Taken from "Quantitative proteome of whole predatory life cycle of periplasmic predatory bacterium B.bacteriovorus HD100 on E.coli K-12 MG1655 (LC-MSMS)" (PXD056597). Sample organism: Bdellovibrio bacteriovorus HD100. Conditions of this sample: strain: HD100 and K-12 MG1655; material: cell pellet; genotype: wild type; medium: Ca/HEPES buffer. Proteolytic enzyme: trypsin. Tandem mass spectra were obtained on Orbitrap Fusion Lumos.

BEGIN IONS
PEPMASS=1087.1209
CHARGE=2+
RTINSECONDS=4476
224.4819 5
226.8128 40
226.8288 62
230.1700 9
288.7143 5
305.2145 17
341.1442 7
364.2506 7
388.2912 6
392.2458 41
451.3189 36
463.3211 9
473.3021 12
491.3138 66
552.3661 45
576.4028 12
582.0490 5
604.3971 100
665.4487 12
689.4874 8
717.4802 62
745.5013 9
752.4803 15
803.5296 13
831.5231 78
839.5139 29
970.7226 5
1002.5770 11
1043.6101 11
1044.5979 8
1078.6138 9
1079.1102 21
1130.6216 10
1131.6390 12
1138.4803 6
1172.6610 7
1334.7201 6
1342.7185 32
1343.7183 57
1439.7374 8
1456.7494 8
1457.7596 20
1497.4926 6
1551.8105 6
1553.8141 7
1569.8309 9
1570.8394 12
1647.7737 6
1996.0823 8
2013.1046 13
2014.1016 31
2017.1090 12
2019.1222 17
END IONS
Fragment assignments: 305.2145 [intact tag], 341.1442 [int(PDQ)], 364.2506 [a1], 392.2458 [b1], 451.3189 [y1], 463.3211 [a2], 473.3021 [b2-H2O], 491.3138 [b2], 552.3661 [y2], 576.4028 [a3], 604.3971 [b3], 665.4487 [y3], 689.4874 [a4], 717.4802 [b4], 752.4803 [y4], 803.5296 [a5], 831.5231 [b5], 839.5139 [y5], 1002.5770 [y6], 1043.6101 [b7], 1078.6138 [prec-NH3^2], 1079.1102 [prec-NH3^2 M+1], 1334.7201 [b9], 1342.7185 [y9], 1439.7374 [y10-NH3], 1456.7494 [y10], 1569.8309 [y11], 1570.8394 [y11 M+1]
Rank 1: [+304.2071]-SVILNPDQYSSLTK[+304.2071]
How sure: 99%
Elemental formula: C85[13C]14H163N19[15N]4O30
Explained intensity: 65%
Cleavages seen: 12 of 13
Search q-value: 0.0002
Protein match: Uncharacterized protein (Bd2436, Q6MKF8)
Location: 342-355
Observed mass: 2172.227 Da